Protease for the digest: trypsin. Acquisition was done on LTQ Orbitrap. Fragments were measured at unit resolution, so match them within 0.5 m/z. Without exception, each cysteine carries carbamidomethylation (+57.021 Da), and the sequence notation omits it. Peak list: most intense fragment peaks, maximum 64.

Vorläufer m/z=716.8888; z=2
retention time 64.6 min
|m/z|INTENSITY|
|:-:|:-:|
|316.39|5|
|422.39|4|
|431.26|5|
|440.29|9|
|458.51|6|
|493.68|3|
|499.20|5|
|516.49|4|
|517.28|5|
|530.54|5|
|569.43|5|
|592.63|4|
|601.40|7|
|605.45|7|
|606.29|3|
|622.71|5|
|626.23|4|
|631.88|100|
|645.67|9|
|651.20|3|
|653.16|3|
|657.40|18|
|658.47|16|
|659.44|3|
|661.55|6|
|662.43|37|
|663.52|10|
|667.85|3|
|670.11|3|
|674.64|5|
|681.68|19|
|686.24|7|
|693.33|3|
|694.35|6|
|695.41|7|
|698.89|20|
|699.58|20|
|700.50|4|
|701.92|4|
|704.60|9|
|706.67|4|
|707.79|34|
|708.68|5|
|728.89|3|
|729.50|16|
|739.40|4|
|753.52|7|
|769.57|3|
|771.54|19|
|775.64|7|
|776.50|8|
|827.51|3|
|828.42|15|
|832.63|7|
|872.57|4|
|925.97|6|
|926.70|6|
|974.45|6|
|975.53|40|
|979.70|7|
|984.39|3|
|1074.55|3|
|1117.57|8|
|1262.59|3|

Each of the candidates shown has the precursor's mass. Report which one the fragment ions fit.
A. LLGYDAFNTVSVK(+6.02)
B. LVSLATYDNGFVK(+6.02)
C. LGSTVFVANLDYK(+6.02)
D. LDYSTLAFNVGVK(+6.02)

Option C.

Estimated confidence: 0.99
Fragment ions: 316.39 is y2, 431.26 is y3, 729.50 is y6, 828.42 is y7, 975.53 is y8, 1074.55 is y9, 631.88 is y11++, 458.51 is b5, 605.45 is b6, 704.60 is b7, 775.64 is b8, 1117.57 is b11, 440.29 is b5-H2O, 872.57 is b9-NH3, 707.79 is p-H2O++, 606.29 is b6 M+1